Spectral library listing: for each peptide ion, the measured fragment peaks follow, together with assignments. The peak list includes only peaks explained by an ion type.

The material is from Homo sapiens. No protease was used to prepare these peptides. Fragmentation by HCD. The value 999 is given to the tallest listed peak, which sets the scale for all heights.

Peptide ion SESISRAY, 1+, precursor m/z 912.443
112.087;62 <immonium R-NH3>
173.128;91 <internal SI-CO>
189.086;54 <a2>
201.123;136 <internal SI>
217.081;179 <b2>
253.119;85 <y2>
288.153;57 <internal SIS>
304.113;496 <b3>
389.206;119 <a4>
399.186;297 <b4-H2O>
409.219;152 <y3>
417.200;88 <b4>
444.257;60 <internal SISR>
479.225;112 <y4-NH3>
496.252;65 <y4>
504.236;73 <b5>
609.331;82 <y5>
632.336;66 <a6>
643.303;95 <b6-NH3>
660.330;631 <b6>
696.367;999 <y6>
703.370;246 <a7>
731.369;312 <b7>
894.427;589 <precursor-H2O>
Match confidence: 99%

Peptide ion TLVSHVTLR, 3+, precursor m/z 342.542
110.071;648 <immonium H>
112.087;87 <immonium R-NH3>
157.109;82 <y1-H2O>
158.092;89 <y1-NH3>
175.119;332 <y1>
187.144;999 <a2>
215.140;170 <b2>
271.181;88 <y2-NH3>
313.194;546 <y5++>
324.170;79 <internal VSH>
356.711;302 <y6++>
389.252;363 <y3>
488.319;730 <y4>
625.382;180 <y5>
712.405;297 <y6>
Match confidence: 99%

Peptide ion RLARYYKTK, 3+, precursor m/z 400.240
112.087;50 <immonium R-NH3>
129.102;999 <y1-H2O>
129.114;44 <a1>
130.086;311 <y1-NH3>
136.076;245 <immonium Y>
147.113;247 <y1>
230.150;95 <y2-H2O>
248.162;140 <y2>
249.168;150 <b4++>
270.192;54 <b2>
330.703;79 <b5++>
394.236;335 <precursor-H2O+++>
412.235;93 <b6++>
420.746;269 <y6-H2O++>
467.768;150 <b7-NH3++>
476.280;701 <b7++>
480.303;71 <b4-NH3>
504.291;115 <internal LARY>
512.807;186 <y8-H2O++>
517.800;231 <b8-H2O++>
526.806;71 <b8++>
643.364;83 <b5-NH3>
806.429;141 <b6-NH3>
Match confidence: 99%